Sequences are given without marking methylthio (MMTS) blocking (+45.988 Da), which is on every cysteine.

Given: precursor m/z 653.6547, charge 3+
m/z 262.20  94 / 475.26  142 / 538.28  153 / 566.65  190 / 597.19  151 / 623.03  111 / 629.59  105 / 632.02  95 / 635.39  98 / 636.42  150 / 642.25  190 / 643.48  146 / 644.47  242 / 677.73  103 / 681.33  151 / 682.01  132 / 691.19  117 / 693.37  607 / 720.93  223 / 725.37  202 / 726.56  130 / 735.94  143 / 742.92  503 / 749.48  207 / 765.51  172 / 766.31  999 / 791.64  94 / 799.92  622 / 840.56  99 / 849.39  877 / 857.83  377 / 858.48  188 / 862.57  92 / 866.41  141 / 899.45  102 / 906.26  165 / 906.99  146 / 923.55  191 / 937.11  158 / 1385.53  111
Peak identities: y2 +NE 262.20; y4 +NV 475.26; y12(2+) 642.25; y13(2+) +A 677.73; y16(2+) +DYV 866.41; b13 1385.53; b13(2+) 693.37; b14(2+) +V 742.92; b15(2+) +N 799.92; b16(2+) +V 849.39; b17(2+) +N 906.26; b16-H2O(2+) 840.56
Rank 1: NLDYVASSIHDAVVNVNE (confidence 0.99)
Modifications: none
Molecular formula: C84H131N23O31
Calculated mass: 1957.9381 Da
Bond coverage: 8 of 17
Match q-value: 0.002
Species: Bemisia tabaci

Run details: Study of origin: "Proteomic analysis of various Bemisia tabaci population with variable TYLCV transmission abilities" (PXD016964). Origin (species): Bemisia tabaci. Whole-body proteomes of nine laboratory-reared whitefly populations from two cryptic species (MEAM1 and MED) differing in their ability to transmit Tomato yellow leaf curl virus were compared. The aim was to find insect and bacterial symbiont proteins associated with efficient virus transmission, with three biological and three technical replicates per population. The sample: material: whole adult insects; medium: cotton seedlings. Protein cleavage by trypsin. Acquired on LTQ Orbitrap Velos. Fragment masses are of low resolution, good to about 0.5 m/z.